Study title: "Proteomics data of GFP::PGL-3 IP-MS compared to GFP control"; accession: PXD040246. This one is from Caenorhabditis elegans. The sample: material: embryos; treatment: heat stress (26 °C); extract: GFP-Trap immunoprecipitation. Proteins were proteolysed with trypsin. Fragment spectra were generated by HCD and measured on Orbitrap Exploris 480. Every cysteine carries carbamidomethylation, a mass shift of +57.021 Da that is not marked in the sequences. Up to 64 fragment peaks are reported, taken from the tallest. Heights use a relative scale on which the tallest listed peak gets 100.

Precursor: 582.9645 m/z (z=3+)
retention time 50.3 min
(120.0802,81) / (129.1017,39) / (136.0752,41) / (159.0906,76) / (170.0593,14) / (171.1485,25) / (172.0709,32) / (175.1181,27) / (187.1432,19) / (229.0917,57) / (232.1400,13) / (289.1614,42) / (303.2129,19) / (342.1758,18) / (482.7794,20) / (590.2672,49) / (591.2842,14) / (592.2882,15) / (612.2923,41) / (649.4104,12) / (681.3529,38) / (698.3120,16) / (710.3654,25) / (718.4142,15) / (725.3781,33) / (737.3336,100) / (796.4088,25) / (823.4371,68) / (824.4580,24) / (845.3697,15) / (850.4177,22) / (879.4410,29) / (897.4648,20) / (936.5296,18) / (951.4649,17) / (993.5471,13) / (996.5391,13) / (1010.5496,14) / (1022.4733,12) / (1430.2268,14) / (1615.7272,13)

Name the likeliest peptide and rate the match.
KAEPGELATIFWDNR [confident, 99%]

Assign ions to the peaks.
120.0802 [imm. F], 159.0906 [imm. W], 175.1181 [y1], 289.1614 [y2], 590.2672 [y4], 612.2923 [b6], 725.3781 [b7], 737.3336 [y5], 796.4088 [b8], 850.4177 [y6], 897.4648 [b9], 951.4649 [y7], 1010.5496 [b10]

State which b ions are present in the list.
b6, b7, b8, b9 and b10.